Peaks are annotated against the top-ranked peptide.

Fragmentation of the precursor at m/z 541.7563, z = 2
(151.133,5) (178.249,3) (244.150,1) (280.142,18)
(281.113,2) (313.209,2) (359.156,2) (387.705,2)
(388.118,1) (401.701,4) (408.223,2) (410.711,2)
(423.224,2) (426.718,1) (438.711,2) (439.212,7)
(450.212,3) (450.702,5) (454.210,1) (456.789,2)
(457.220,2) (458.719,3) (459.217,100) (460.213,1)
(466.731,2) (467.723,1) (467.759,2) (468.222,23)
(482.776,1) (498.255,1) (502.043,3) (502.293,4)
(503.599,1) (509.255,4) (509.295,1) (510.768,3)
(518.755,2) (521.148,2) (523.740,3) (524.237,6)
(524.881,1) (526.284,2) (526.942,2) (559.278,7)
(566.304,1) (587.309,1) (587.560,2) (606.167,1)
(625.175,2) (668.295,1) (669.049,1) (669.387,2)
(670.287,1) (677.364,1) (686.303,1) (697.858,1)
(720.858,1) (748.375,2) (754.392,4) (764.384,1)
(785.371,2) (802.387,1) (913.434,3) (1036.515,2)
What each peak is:
280.14 → b4^2
281.11 → y2
313.21 → b2
359.16 → int. DGSV
401.70 → b7^2
450.21 → b8-H2O^2
450.70 → b8-NH3^2
459.22 → b8^2
524.24 → y5
559.28 → b4
686.30 → b6-NH3
785.37 → b7-NH3
ID: RRMDGSVDF
Estimated probability: 90%
Other candidates: -
Mods: none
Calculated mass: 1081.4975 Da
Precursor mass error: +0.5 ppm
Explained intensity: 55%
Backbone bonds with an ion: 4 of 8
Protein: Ficolin-1 (FCN1, O00602)
Protein positions: 160-168
Protein's organism: Homo sapiens

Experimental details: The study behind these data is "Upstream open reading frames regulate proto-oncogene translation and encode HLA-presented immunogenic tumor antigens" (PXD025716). This one is from Homo sapiens. Experimental condition: material: CD34-enriched hematopoietic progenitor cells from mobilized blood; clinical group: benign (no hematological malignancy); extract: HLA class I peptides (W6/32 immunoaffinity); method: nano-LC-MS/MS, Orbitrap Fusion Lumos, CID, positive. Prep note: protease digestion skipped. The peptide ions were fragmented by CID.